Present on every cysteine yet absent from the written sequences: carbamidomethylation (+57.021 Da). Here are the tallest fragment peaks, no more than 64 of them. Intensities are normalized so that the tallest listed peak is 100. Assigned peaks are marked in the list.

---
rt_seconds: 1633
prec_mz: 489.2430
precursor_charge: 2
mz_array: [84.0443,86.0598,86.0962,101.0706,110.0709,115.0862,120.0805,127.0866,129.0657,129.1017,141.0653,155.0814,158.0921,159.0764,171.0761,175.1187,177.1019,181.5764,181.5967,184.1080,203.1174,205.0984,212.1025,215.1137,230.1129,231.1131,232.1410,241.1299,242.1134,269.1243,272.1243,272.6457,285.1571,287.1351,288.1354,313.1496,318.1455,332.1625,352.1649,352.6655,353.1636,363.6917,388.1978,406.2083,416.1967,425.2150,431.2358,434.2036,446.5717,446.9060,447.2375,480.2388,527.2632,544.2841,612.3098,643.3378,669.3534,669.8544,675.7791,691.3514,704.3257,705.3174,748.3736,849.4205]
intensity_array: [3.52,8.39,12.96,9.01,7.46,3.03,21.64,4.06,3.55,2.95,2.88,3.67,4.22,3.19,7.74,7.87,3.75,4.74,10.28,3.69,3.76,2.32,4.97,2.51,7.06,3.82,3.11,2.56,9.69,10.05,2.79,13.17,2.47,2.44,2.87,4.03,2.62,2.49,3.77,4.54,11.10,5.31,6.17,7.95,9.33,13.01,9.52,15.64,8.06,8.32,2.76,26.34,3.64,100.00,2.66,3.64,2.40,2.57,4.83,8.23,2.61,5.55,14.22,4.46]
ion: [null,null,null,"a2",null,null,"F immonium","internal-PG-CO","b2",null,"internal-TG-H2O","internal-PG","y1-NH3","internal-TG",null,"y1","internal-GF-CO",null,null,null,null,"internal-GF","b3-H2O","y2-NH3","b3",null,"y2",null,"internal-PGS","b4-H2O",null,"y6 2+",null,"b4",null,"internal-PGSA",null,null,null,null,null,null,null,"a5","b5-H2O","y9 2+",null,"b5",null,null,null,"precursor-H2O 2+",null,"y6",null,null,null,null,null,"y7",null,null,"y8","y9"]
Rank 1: GATGFPGSAGR
Estimated confidence: firm
Runners-up: none close
Modifications: none | Chemical formula: C41H64N14O14 | Theoretical neutral mass: 976.4726 Da | Mass error: -1.2 ppm | Cleavages seen: 6 of 10 | Species: Homo sapiens | Specificity: one end was not made by the enzyme

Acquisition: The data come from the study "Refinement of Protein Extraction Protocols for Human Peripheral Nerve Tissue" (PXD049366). Sample from Homo sapiens. Recorded for this sample: material: sural nerve tissue, fresh frozen; extract: 8 M urea, Bioruptor sonication. Protein cleavage by trypsin. The spectra come from Orbitrap Eclipse, and fragmentation was by HCD.